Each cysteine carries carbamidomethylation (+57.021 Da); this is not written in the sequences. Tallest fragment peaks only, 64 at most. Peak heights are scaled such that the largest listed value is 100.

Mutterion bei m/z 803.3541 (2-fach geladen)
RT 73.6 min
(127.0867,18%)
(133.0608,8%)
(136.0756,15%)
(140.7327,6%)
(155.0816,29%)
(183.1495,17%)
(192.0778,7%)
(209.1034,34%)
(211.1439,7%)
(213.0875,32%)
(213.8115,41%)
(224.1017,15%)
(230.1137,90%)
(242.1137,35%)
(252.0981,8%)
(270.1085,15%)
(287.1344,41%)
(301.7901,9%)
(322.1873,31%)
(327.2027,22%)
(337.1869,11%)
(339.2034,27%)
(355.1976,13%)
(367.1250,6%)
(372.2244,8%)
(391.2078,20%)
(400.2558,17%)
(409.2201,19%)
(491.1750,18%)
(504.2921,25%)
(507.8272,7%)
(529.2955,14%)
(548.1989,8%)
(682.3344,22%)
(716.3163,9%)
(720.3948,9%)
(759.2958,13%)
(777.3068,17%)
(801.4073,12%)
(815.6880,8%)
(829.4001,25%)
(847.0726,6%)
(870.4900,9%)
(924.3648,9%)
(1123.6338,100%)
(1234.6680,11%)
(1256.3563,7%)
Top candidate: AHLSICFPDYDGPN
P(correct): 99%
Modified residues: only the fixed ones
Elemental formula: C71H100N18O23S
Calculated monoisotopic mass: 1604.6929 Da
Error: +0.4 ppm
Share of listed intensity explained: 53%
Cleavages seen: 8 of 13
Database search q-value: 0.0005
Protein: Guanine nucleotide-binding protein G(t) subunit alpha-1 (Gnat1, P20612)
Protein's organism: Mus musculus
Measured neutral mass: 1604.694 Da
Specificity: one end was not made by the enzyme
Ion assignments: 230.1137 -> y2 | 287.1344 -> y3 | 209.1034 -> b2 | 213.0875 -> y2-NH3 | 322.1873 -> b3 | 155.0816 -> GP internal | 504.2921 -> b5-H2O | 829.4001 -> b7 | 682.3344 -> b6 | 391.2078 -> b4-H2O | 409.2201 -> b4 | 127.0867 -> GP-CO internal | 491.1750 -> PDYD internal | 777.3068 -> y7 | 270.1085 -> y3-NH3 | 136.0756 -> Y immonium | 759.2958 -> y7-H2O | 801.4073 -> a7 | 548.1989 -> y5-NH3 | 133.0608 -> y1

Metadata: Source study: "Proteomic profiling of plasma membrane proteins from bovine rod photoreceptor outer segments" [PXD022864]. The study's record names Bos taurus and Mus musculus. Experimental condition: material: retina serial section; section number: 1. Proteolysis was carried out with trypsin. MS2 spectra: HCD, acquired on Q Exactive HF.